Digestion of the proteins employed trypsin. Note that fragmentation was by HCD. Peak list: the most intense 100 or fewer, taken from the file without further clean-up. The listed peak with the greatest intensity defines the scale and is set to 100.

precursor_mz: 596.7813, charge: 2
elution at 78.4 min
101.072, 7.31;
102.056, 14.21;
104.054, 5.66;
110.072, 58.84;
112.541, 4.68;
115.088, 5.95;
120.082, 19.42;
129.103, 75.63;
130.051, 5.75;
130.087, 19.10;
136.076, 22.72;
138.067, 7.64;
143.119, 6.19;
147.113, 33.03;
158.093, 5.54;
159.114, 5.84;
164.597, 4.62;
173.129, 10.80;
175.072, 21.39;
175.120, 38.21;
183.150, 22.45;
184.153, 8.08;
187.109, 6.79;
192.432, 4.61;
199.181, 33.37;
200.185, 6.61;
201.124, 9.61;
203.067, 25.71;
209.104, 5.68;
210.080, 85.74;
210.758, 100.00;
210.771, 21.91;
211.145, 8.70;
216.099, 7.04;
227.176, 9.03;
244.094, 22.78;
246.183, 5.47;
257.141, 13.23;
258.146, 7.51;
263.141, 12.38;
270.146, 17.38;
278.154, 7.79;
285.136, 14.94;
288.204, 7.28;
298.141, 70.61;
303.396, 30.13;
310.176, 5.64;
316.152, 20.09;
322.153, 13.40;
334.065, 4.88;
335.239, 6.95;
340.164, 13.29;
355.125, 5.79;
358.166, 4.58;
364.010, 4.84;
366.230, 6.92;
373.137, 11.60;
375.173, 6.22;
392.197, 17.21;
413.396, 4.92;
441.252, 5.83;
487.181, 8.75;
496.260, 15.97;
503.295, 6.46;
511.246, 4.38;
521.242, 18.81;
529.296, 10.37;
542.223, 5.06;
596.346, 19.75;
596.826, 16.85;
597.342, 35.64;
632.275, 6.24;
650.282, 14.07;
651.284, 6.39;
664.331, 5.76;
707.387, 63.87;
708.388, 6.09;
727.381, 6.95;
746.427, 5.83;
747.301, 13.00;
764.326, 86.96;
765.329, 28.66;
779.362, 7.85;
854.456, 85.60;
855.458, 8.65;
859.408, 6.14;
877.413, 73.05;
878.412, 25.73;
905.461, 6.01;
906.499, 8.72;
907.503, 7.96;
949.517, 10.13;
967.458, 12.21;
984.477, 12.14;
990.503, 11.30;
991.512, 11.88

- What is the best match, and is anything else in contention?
  DSLLNEENMK
Confidence: almost certain, 99%

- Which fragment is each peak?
  y(1) 147.113; y(2) 278.154; y(3) 392.197; y(4) 521.242; y(5) 650.282; y(6) 764.326; y(7) 877.413; y(8) 990.503; b(2) 203.067; b(3) 316.152; y(1)-H2O 129.103; y(1)-NH3 130.087; y(3)-NH3 375.173; y(5)-H2O 632.275; y(6)-NH3 747.301; y(7)-H2O 859.408; b(3)-H2O 298.141; a(2) 175.072; int. NEE-H2O 355.125; int. NEE 373.137; int. NEEN 487.181; immonium E 102.056; immonium M 104.054; y(5) isotope 651.284; y(6) isotope 765.329; y(7) isotope 878.412; y(8) isotope 991.512

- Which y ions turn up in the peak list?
  y1, y2, y3, y4, y5, y6, y7 and y8.